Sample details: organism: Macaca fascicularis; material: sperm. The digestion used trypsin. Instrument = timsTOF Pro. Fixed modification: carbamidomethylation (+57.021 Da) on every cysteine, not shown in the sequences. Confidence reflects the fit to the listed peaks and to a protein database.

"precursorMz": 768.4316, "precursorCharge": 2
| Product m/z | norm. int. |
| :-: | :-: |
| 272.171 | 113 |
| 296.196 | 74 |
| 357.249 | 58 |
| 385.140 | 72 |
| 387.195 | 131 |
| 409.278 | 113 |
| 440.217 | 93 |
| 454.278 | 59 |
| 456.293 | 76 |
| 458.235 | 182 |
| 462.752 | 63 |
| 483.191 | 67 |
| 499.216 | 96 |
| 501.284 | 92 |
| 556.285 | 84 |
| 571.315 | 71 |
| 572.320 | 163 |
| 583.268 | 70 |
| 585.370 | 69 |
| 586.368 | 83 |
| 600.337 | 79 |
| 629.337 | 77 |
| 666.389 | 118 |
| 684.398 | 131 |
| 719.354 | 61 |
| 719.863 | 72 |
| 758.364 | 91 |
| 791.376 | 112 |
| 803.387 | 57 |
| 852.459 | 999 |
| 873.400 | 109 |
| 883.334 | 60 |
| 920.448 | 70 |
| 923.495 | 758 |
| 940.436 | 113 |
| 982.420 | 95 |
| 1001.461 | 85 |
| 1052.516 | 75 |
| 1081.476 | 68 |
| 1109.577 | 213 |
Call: LLSLWAPQVQQPR - 90%
Cleavages seen: 4 of 12 | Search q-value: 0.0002 | Stretches of unproven order: L1-L4, P7-Q11, P12-R13
Fragment annotation: 272.171 -> y(2) | 296.196 -> b(3)-H2O | 387.195 -> internal-SLW | 409.278 -> b(4)-H2O | 458.235 -> internal-SLWA | 666.389 -> b(6)-H2O | 684.398 -> b(6) | 852.459 -> y(7) | 923.495 -> y(8) | 1109.577 -> y(9)